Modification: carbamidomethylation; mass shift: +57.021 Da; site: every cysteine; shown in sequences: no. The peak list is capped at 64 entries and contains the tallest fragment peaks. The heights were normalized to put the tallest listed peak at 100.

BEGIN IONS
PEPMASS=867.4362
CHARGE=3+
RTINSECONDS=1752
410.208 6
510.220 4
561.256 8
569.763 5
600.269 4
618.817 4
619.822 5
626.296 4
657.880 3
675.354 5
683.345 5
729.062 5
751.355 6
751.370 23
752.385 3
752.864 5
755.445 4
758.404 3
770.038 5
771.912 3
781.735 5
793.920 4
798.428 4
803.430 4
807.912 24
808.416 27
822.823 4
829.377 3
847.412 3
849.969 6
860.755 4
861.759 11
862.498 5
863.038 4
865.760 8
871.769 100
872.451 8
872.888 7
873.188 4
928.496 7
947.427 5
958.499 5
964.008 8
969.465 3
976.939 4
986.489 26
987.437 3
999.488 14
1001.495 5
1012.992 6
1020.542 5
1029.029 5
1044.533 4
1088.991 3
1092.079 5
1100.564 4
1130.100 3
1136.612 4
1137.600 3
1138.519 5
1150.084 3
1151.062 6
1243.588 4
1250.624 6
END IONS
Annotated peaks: {"y4+": 561.256, "y8+": 986.489, "y10++": 618.817, "y11++": 675.354, "b9+": 1138.519, "b9++": 569.763, "b10++": 626.296, "b12++": 751.370, "b13++": 807.912, "b17++": 1020.542, "y8-NH3+": 969.465, "b7-NH3+": 829.377, "prec-NH3+++": 861.759, "b13++ isotope": 808.416}
Sequences that fit:
#1 KEQQNAFYEILHLPNLTEEQR - 70%
Neutral mass: 2599.287 Da

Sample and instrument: Organism(s): Homo sapiens. Sample details: strain: NCI-H295R; treatment: control IgG pull-down; extract: immunoprecipitation. Protease: trypsin. Instrument: Bruker Daltonics timsTOF series.